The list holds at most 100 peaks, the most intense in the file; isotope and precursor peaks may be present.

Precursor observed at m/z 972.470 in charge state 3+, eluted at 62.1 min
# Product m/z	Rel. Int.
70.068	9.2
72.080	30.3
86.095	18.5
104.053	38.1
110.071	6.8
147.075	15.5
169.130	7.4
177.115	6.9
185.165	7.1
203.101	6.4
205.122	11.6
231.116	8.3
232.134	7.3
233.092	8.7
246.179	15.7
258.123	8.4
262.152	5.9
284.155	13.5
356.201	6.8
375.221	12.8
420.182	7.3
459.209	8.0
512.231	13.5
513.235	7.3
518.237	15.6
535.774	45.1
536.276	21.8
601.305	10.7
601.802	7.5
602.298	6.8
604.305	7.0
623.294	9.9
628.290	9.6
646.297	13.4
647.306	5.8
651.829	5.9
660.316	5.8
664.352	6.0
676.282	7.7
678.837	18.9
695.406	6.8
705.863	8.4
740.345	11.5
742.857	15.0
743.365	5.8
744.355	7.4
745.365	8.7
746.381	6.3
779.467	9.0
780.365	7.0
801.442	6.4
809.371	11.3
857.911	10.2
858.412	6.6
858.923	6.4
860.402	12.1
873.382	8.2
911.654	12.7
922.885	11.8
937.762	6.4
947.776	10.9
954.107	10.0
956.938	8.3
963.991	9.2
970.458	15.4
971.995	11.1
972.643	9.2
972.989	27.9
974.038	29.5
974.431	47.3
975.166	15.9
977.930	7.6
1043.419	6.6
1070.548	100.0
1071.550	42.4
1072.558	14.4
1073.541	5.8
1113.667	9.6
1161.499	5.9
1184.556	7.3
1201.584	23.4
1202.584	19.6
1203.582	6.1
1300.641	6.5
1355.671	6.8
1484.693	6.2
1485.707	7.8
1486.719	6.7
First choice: TTDVTGAVDLPEGVEMVMPGDNVNVEVK
Posterior probability: 98%
Source protein: Elongation factor Tu (tufB, G4STM9)
Residues: 337-364
Organism: Methylotuvimicrobium alcaliphilum
Annotated peaks: 246.179 is y2; 375.221 is y3; 801.442 is y7; 535.774 is y10(2+); 1201.584 is y11; 601.305 is y11(2+); 1300.641 is y12; 203.101 is b2; 518.237 is b5; 646.297 is b7; 745.365 is b8; 860.402 is b9; 1070.548 is b11; 1355.671 is b14; 1484.693 is b15; 1184.556 is y11-NH3; 628.290 is b7-H2O; 231.116 is internal MV; 459.209 is internal MVMP; 512.231 is internal PEGVE; 72.080 is immonium V; 86.095 is immonium L/I; 104.053 is immonium M; 513.235 is internal PEGVE M+1; 536.276 is y10(2+) M+1; 601.802 is y11(2+) M+1; 602.298 is y11(2+) M+2; 647.306 is b7 M+1; 1071.550 is b11 M+1; 1072.558 is b11 M+2; 1202.584 is y11 M+1; 1203.582 is y11 M+2; 1485.707 is b15 M+1; 1486.719 is b15 M+2

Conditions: This sample is of Methylotuvimicrobium alcaliphilum 20Z origin. The sample: material: cells; medium: Pi medium with methane. The peptides result from digestion with trypsin. MS instrument: 6550 iFunnel Q-TOF LC/MS.